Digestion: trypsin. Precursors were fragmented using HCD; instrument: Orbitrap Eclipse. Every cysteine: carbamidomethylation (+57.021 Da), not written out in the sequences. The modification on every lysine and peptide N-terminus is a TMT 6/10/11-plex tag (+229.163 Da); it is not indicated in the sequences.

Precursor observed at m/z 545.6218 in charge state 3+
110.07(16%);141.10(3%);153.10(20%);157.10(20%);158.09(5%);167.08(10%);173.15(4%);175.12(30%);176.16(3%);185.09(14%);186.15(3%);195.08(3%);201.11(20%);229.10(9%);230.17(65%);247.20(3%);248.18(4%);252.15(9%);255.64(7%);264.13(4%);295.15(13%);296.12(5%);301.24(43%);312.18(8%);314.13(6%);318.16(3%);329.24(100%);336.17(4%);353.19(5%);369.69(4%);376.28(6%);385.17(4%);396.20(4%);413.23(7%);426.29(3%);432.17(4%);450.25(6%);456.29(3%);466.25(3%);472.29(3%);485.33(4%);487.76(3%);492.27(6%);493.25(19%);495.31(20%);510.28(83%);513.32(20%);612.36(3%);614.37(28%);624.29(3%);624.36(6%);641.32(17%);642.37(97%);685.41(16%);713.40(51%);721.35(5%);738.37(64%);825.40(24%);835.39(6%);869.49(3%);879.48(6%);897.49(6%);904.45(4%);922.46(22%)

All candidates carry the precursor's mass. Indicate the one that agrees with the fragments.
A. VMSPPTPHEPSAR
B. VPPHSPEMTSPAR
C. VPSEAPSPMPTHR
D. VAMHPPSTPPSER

C; VPSEAPSPMPTHR. Tally of matched b and y ions: 2 for A, 3 for B, 16 for C and 2 for D.

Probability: 0.99
Matched peaks:
110.07,immonium H
157.10,internal PS-28
158.09,y1-17
167.08,internal PS-18
175.12,y1
185.09,internal PS
201.11,internal PM-28
229.10,internal PM
230.17,whole tag
255.64,y4^2
295.15,y2-17
296.12,internal PSE-18
301.24,a1
312.18,y2
314.13,internal PSE
318.16,internal PTH-18
329.24,b1
336.17,internal PTH
369.69,y6^2
385.17,internal PSEA
396.20,y3-17
413.23,y3
426.29,b2
485.33,a3
492.27,y4-18
493.25,y4-17
495.31,b3-18
510.28,y4
513.32,b3
614.37,a4
624.29,y5-17
624.36,b4-18
641.32,y5
642.37,b4
685.41,a5
713.40,b5
721.35,y6-17
738.37,y6
825.40,y7
869.49,a7
879.48,b7-18
897.49,b7
904.45,y8-18
922.46,y8